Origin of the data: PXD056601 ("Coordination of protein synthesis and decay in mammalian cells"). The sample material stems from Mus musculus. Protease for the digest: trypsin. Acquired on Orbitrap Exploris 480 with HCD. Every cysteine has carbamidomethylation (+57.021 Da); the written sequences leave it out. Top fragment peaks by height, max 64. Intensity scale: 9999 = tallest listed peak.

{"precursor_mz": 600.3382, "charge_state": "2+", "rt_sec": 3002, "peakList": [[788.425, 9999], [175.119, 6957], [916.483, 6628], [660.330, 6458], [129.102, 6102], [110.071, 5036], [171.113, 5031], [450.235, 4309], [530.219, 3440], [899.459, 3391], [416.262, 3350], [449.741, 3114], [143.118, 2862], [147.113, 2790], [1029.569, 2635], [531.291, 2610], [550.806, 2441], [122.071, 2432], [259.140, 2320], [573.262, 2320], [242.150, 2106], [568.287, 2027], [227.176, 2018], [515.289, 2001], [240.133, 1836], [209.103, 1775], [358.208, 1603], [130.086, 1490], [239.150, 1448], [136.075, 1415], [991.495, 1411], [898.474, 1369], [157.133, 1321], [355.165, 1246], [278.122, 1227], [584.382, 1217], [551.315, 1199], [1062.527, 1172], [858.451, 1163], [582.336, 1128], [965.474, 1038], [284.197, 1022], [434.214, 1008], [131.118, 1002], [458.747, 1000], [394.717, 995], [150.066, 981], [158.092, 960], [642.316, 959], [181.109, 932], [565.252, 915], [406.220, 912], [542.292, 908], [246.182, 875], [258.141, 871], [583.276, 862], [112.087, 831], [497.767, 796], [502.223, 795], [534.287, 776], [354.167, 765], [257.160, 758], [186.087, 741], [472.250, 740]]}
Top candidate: VAIQKEDLQR (prob. 0.99)
Modified residues: none; Chemical formula: C51H90N16O17; Cleavages seen: 8 of 9; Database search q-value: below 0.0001; From protein: Ras GTPase-activating protein 3 (Rasa3, Q60790); Residues: 95-104; Species: Mus musculus; Neutral mass: 1198.662 Da
Peak identities:
ion	m/z
R-NH3 immonium	112.087
a2	143.118
y1-NH3	158.092
b2	171.113
y1	175.119
internal-IQ	242.150
internal-QK	257.160
b3	284.197
y6²⁺	394.717
y3	416.262
y7-H2O²⁺	449.741
y7-NH3²⁺	450.235
y7²⁺	458.747
y8²⁺	515.289
y4	531.291
y9-NH3²⁺	542.292
y9²⁺	550.806
y5-H2O	642.316
y5	660.330
y6	788.425
y7-H2O	898.474
y7-NH3	899.459
y7	916.483
y8	1029.569